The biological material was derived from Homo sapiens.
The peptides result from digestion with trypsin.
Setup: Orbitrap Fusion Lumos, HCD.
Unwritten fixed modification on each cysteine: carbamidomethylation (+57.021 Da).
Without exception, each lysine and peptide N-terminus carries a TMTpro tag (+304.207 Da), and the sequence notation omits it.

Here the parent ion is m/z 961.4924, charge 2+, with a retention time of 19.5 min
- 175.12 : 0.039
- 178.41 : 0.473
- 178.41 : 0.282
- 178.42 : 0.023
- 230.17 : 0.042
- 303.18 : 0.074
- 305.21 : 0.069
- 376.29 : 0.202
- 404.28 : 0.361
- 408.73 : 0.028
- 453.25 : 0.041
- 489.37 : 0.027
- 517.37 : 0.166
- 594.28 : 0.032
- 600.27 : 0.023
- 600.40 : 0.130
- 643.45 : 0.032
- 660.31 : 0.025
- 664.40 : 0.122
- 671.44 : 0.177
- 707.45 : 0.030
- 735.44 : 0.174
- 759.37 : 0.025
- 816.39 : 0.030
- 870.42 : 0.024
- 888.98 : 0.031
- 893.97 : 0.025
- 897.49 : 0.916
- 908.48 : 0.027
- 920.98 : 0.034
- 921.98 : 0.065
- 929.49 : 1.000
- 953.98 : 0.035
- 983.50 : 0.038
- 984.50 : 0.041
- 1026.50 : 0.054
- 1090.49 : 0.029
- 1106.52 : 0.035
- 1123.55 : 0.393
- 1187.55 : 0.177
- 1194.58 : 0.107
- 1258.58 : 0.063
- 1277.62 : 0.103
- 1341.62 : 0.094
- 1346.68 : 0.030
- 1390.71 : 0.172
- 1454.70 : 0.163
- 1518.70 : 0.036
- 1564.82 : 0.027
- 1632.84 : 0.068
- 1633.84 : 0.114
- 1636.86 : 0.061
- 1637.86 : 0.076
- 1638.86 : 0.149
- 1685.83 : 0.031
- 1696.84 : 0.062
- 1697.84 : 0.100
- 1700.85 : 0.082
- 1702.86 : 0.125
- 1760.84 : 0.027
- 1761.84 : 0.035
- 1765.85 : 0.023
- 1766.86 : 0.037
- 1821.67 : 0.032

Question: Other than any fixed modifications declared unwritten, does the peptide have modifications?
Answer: Reportable modification: yes; oxidation on M3 and oxidation on M8.

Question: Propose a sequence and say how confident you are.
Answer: VLM[+15.9949]APPSM[+15.9949]VNNEQR
Confidence in the match: 99%
Lower-ranked matches: nothing close

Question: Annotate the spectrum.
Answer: y1 175.12, y2 303.18, y5 660.31, y6 759.37, y9 1090.49, y10 1187.55, y10++ 594.28, y11 1258.58, y13 1518.70, b1 404.28, b2 517.37, b3 664.40, b4 735.44, y9-CH4SO 1026.50, y10-CH4SO 1123.55, y11-CH4SO 1194.58, y12-CH4SO 1341.62, y13-CH4SO 1454.70, b3-CH4SO 600.40, b4-CH4SO 671.44, a1 376.29, a2 489.37, a4 707.45, prec-CH4SO++ 929.49, whole tag 305.21